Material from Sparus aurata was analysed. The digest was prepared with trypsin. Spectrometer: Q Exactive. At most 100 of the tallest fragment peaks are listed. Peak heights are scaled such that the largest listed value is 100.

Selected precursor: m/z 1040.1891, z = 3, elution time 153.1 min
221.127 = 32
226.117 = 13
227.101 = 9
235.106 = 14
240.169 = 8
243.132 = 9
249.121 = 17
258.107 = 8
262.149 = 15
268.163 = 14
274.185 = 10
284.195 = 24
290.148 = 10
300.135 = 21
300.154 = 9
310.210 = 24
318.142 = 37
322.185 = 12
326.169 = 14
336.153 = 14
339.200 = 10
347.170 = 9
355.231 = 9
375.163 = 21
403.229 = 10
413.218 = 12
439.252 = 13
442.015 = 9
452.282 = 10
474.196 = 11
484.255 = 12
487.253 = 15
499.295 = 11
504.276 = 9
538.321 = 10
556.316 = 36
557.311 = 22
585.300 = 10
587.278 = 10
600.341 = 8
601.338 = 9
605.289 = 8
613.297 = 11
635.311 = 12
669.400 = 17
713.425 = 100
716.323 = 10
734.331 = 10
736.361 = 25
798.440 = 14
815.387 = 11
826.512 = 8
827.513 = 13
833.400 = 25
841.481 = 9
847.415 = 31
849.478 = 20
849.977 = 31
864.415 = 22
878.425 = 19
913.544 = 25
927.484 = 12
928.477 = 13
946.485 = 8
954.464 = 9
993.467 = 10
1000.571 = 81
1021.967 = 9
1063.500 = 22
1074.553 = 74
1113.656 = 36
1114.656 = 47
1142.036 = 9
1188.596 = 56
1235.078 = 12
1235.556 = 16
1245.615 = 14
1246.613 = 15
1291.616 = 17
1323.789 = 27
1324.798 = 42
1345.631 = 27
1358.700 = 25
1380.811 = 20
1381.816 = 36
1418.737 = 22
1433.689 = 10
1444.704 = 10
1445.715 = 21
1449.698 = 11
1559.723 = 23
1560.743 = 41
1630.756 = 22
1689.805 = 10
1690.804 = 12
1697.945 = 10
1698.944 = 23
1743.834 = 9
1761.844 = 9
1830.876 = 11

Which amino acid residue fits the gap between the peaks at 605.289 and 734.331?
For a gap of 129.042, the match is glutamate (E), with residue mass 129.043.

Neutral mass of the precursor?
Neutral mass: 3117.545 Da; formula: (m/z − 1.00728) × 3.

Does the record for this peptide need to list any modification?
Yes, this peptide carries deamidation on N16.

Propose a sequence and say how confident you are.
SFADALEVIPMALAEN[Deamidated]SGLNPIQTMTEVR
Match probability: 95%

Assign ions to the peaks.
| m/z | ion |
|---|---|
| 235.106 | b2 |
| 258.107 | int. ADA |
| 274.185 | y2 |
| 300.135 | int. PMA |
| 300.154 | int. DAL |
| 310.210 | int. VIP |
| 339.200 | int. PIQ |
| 403.229 | y3 |
| 413.218 | int. IPMA |
| 439.252 | int. EVIP |
| 474.196 | b5-H2O |
| 484.255 | int. PMALA |
| 487.253 | y4-NH3 |
| 504.276 | y4 |
| 587.278 | b6-H2O |
| 605.289 | b6 |
| 613.297 | int. PMALAE |
| 635.311 | y5 |
| 716.323 | b7-H2O |
| 734.331 | b7 |
| 736.361 | y6 |
| 815.387 | b8-H2O |
| 833.400 | b8 |
| 864.415 | y7 |
| 928.477 | b9-H2O |
| 946.485 | b9 |
| 1074.553 | y9 |
| 1188.596 | y10 |
| 1245.615 | b12 |
| 1246.613 | b12 isotope |
| 1358.700 | b13 |
| 1433.689 | y27-H2O++ |
| 1445.715 | y13 |
| 1560.743 | y14 |
| 1689.805 | y15 |
| 1690.804 | y15 isotope |

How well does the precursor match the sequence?
Calculation gives m/z 1040.1860, hence an error of +3.0 ppm.

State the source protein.
T-complex protein 1 subunit epsilon (CCT5, A0A671XH78), residues 450 to 478.

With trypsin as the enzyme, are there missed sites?
The peptide contains none.